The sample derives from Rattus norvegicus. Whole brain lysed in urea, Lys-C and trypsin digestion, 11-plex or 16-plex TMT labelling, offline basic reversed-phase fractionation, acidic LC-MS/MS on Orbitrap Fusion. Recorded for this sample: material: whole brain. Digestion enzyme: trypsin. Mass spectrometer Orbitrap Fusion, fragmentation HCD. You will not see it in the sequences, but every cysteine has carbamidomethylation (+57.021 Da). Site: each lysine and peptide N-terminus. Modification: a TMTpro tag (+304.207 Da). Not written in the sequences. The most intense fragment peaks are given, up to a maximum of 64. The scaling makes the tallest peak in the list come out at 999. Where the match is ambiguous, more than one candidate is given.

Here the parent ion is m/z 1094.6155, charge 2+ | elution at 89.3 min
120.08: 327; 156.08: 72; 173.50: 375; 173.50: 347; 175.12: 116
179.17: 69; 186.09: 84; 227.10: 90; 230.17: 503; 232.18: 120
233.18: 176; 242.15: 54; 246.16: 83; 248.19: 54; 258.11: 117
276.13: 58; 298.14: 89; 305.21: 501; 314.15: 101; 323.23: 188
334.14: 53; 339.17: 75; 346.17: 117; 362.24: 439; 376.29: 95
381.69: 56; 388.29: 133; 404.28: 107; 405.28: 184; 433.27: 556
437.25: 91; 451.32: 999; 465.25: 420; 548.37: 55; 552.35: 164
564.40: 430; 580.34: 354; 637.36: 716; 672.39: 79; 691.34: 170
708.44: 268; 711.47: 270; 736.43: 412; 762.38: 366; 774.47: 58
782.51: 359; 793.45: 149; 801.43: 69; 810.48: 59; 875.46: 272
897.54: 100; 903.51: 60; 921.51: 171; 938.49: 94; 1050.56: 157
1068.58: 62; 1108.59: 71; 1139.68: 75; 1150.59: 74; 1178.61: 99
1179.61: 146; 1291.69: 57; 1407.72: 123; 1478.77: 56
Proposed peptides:
  GAFGVGQEQIDAFLK | 0.99
PTMs: only the fixed ones
Molecular formula: C88[13C]14H160N20[15N]4O28
Precursor mass error: -0.9 ppm
Cleavages seen: 14 of 14
Order not shown by the fragments: none
Fragment matches:
120.08 → immonium F
186.09 → internal GQ
242.15 → internal QI
258.11 → internal QE
276.13 → internal AFG
305.21 → cleaved tag
334.14 → internal DAF
362.24 → b1
405.28 → a2
433.27 → b2
451.32 → y1
552.35 → a3
564.40 → y2
580.34 → b3
637.36 → b4
708.44 → a5
711.47 → y3
736.43 → b5
782.51 → y4
793.45 → b6
897.54 → y5
903.51 → b7-H2O
921.51 → b7
1050.56 → b8
1178.61 → b9
1291.69 → b10